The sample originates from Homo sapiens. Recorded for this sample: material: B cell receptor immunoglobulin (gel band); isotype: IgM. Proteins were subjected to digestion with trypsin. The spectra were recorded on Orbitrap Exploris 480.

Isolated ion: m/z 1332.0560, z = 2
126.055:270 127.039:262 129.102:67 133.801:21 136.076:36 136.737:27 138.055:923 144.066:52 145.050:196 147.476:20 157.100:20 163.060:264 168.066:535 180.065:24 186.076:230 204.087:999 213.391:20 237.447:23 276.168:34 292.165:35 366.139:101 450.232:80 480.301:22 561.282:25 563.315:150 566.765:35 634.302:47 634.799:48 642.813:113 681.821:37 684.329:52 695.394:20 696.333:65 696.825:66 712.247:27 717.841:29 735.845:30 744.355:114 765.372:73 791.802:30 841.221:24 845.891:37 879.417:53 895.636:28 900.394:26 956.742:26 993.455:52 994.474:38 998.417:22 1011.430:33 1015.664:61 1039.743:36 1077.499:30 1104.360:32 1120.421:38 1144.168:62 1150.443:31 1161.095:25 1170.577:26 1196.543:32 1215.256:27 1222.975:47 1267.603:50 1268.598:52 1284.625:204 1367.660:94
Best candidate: YKN(HexNAc2Hex6)NSDISSTR [high, 90%]
Modifications: an N-glycan of composition HexNAc2Hex6 on N3
Calculated mass: 2662.0863 Da
Backbone bonds with an ion: 7 of 10
Source protein: Immunoglobulin heavy constant mu (IGHM, P01871)
Residues: 44-54
Organism: Homo sapiens
Order taken from the database: S5-D6, T10-R11
Interpreted peaks: Y immonium at 136.076, oxonium HexNAc fragment at 138.055, oxonium HexNAc fragment at 144.066, oxonium HexNAc-2H2O at 168.066, oxonium HexNAc-H2O at 186.076, oxonium HexNAc at 204.087, y2+ at 276.168, b2+ at 292.165, oxonium HexHexNAc at 366.139, y4+ at 450.232, y10++ at 561.282, y5+ at 563.315, Y0++ at 642.813, Y1++ at 744.355, y7+ at 765.372, Y2++ at 845.891, y8+ at 879.417, y9+ at 993.455, Y0+ at 1284.625